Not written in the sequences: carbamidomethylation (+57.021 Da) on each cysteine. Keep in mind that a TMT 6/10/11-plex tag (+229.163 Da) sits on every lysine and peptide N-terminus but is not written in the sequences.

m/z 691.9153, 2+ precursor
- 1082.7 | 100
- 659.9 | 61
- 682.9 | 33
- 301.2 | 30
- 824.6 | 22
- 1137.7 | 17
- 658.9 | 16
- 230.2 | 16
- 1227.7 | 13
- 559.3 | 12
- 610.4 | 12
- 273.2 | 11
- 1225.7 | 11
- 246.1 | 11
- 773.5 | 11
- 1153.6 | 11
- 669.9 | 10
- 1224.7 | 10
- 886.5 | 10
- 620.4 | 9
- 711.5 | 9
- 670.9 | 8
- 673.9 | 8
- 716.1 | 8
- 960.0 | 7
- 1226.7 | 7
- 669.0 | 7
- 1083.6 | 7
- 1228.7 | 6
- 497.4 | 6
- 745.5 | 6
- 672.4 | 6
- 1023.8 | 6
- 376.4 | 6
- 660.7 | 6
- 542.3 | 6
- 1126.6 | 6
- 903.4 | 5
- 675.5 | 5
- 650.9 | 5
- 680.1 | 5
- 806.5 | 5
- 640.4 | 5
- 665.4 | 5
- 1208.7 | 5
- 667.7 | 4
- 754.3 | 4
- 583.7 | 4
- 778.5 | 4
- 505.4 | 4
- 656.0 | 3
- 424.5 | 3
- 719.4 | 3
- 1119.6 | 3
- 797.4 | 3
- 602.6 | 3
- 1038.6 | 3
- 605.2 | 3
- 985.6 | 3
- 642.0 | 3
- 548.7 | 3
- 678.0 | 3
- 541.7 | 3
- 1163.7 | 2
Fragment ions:
y2: 246.1
y5: 559.3
y6: 672.4
y7: 773.5
y8: 886.5
y9: 985.6
y10: 1082.7
b1: 301.2
b3: 497.4
b4: 610.4
b5: 711.5
b6: 824.6
b9: 1137.7
b10: 1208.7
y5-NH3: 542.3
b6-H2O: 806.5
a1: 273.2
parent-H2O 2+: 682.9
y10 isotope: 1083.6
Top hit: APVITLPSEAR, 0.99
Chemical formula: C59[13C]4H108N15[15N]O18
Mass error: +2.1 ppm
Matched intensity: 49%
From protein: Zinc finger protein 64 (ZFP64, Q9NTW7)
Residues: 278-288
Species: Homo sapiens
Measured neutral mass: 1381.816 Da

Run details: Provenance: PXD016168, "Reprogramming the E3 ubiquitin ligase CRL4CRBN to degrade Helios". Biological source: Homo sapiens. Recorded for this sample: run type: fraction series; strain: Jurkat; material: cells; health: T-cell acute lymphoblastic leukemia cell line; time: 4 hours; tmt channels: vehicle (DMSO) x3, ALV1 1 µM, ALV2 1 µM; fraction: 9. Digestion of the proteins employed trypsin. Acquisition: CID on Orbitrap Fusion Lumos. Fragment masses are of low resolution, good to about 0.5 m/z.